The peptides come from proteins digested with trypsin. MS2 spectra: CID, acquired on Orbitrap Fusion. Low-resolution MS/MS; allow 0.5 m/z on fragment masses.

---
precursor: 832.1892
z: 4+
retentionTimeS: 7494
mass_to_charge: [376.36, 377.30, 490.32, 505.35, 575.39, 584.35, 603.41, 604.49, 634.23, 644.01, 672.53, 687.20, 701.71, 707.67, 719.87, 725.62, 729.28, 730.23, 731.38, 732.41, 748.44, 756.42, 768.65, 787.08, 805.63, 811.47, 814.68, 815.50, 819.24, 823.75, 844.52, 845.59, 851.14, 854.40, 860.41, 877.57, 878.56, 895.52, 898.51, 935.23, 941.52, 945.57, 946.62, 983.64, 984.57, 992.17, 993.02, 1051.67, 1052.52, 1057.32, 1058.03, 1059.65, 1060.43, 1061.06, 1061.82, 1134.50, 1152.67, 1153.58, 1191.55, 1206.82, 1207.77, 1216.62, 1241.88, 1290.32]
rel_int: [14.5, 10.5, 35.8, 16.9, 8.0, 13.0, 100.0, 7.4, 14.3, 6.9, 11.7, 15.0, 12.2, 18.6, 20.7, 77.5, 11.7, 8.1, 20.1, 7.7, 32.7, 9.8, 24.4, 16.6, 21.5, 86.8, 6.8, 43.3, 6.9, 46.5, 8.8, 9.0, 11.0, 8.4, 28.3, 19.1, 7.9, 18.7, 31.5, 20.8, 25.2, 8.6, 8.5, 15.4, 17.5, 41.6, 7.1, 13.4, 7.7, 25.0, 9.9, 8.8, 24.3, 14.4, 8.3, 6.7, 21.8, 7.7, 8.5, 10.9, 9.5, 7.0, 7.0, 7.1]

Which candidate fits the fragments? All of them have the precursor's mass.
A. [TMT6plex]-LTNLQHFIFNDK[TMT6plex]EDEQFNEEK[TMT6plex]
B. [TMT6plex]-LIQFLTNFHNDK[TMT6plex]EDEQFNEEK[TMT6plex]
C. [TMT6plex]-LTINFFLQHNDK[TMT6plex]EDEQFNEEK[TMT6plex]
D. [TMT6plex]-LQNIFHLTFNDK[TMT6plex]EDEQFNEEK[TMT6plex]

Best fit: B

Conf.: almost certain, 99%
Peak annotations: y1 at 376.36, y2 at 505.35, b3 at 584.35, b9^2 at 672.53, y13^3 at 707.67, b14^3 at 725.62, y4-NH3 or b4 at 731.38, y4 at 748.44, y14^3 at 756.42, b11^2 at 787.08, b16^3 at 811.47, b5 at 844.52, y10^2 or y5-H2O at 877.57, y5 at 895.52, b18^3 at 898.51, y11^2 at 935.23, b19^3 at 941.52, b6 at 945.57, y12^2 at 992.17, y13-H2O^2 at 1051.67, b7 at 1059.65, y13^2 at 1060.43, y15^2 at 1191.55, b8 at 1206.82, b8+i at 1207.77, b16^2 at 1216.62, y16^2 at 1241.88